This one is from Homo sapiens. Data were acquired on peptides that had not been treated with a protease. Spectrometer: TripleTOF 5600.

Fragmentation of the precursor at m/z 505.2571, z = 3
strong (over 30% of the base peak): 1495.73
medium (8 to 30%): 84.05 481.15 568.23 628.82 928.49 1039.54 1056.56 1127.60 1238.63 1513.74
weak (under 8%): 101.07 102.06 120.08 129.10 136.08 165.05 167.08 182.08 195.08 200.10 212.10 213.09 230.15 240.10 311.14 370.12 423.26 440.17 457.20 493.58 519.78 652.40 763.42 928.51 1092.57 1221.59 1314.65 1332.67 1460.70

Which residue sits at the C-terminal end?
Tyrosine, i.e. Y.

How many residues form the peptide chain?
The peptide has 12 residues.

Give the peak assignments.
- y1+ +Y, 182.08
- y3+ +KL, 423.26
- y5+ +TK, 652.40
- y7+ +FE, 928.51
- y8+ +Q, 1056.56
- y9+ +A, 1127.60
- y10++ +E, 628.82
- b11+, 1332.67
- y6-H2O+, 763.42
- y8-NH3+, 1039.54
- y8-H2O++, 519.78
- y10-H2O+, 1238.63
- b2-H2O+, 240.10
- b3-NH3+, 370.12
- b4-H2O+, 440.17
- b5-H2O+, 568.23
- b11-H2O+, 1314.65
- precursor+, 1513.74
- imm F, 120.08
- imm Y, 136.08

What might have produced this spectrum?
QEEAQFETKKLY
Confidence in the match: 0.90

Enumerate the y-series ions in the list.
y1, y3, y5, y7, y8, y9 and y10.

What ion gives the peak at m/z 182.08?
Peak at m/z 182.08, assigned y1+: the last residue (Y), charge 1+.

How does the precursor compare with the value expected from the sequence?
Taking 505.2560 as the calculated m/z, the error equals +2.3 ppm.

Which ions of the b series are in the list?
b11.